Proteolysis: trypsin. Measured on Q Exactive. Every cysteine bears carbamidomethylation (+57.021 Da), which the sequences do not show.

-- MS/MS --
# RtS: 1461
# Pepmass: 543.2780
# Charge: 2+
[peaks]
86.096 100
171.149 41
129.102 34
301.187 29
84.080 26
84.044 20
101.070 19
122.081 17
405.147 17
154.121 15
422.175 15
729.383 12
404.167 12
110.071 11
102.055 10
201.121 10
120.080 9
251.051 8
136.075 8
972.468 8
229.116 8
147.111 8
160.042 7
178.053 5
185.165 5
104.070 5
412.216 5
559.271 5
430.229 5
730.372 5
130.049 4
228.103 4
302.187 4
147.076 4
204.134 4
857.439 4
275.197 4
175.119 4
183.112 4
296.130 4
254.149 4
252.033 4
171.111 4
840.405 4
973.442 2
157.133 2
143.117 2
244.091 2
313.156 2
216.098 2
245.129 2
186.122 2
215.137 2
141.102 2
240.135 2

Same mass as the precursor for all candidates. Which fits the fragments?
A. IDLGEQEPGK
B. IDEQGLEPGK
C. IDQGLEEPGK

Answer: C

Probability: 0.99
Annotation: 147.111 y1+; 204.134 y2+; 301.187 y3+; 430.229 y4+; 559.271 y5+; 729.383 y7+; 857.439 y8+; 972.468 y9+; 229.116 b2+; 129.102 y1-H2O+; 186.122 y2-H2O+; 412.216 y4-H2O+; 840.405 y8-NH3+; 201.121 a2+; 84.044 imm(E-H2O); 84.080 imm(K-NH3); 86.096 imm(L/I); 101.070 imm(Q); 102.055 imm(E)